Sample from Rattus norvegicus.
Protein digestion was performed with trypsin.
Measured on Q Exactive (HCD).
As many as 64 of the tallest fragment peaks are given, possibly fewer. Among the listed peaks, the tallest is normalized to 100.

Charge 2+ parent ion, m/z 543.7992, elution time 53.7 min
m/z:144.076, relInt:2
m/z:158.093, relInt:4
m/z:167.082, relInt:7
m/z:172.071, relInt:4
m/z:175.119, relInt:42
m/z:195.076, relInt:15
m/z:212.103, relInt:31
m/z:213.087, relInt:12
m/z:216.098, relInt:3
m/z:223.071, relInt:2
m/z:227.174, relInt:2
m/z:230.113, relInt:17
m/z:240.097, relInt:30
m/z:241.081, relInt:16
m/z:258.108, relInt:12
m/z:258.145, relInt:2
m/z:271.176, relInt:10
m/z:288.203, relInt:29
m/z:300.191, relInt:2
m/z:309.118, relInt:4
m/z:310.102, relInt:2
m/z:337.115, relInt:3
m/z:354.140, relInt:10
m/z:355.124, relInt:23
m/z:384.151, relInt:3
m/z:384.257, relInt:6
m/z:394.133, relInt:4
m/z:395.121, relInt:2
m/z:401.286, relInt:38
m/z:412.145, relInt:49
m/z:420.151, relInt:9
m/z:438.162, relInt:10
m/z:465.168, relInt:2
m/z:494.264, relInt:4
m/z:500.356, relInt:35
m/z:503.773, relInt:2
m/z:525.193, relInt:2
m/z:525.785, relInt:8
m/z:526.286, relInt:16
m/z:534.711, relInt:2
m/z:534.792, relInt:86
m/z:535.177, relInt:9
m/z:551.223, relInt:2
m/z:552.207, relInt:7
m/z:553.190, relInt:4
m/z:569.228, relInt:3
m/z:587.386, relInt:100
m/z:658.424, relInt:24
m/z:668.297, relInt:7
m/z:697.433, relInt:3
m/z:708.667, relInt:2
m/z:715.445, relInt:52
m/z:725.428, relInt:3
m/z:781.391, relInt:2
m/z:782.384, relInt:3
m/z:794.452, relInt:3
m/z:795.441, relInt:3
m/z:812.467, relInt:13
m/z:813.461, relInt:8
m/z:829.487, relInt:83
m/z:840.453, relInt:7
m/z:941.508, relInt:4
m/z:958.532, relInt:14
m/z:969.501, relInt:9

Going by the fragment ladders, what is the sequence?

The uncharged mass of the precursor at m/z 543.7992 (2+) is 1085.584 Da.

With water plus a proton (19.018) as the starting point, the y ladder from the C-terminus reads:
y1 175.119: +156.101 = R
y2 288.203: +113.084 = L/I
y3 401.286: +113.083 = L/I
y4 500.356: +99.070 = V
y5 587.386: +87.030 = S
y6 658.424: +71.038 = A
y7 715.445: +57.021 = G
y8 829.487: +114.042 = N
y9 958.532: +129.045 = E
Whole peptide (MH+) minus the last y ion: 128.06 = Q

The matched peptide is QENGASVILR, calculated mass 1085.583 Da. Telling L from I takes more than these masses.

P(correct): 99%
Interpreted peaks:
NG-CO internal: 144.076
y1-NH3+: 158.093
NG internal: 172.071
y1+: 175.119
GAS internal: 216.098
IL internal: 227.174
a2+: 230.113
b2-H2O+: 240.097
b2-NH3+: 241.081
b2+: 258.108
ASV internal: 258.145
y2-NH3+: 271.176
y2+: 288.203
SVI internal: 300.191
b3-H2O+: 354.140
b3-NH3+: 355.124
y3-NH3+: 384.257
y3+: 401.286
b4-NH3+: 412.145
y4+: 500.356
precursor-H2O++: 534.792
b6-H2O+: 569.228
y5+: 587.386
y6+: 658.424
b7-H2O+: 668.297
y7-H2O+: 697.433
y7+: 715.445
y8-NH3+: 812.467
y8+: 829.487
y9-NH3+: 941.508
y9+: 958.532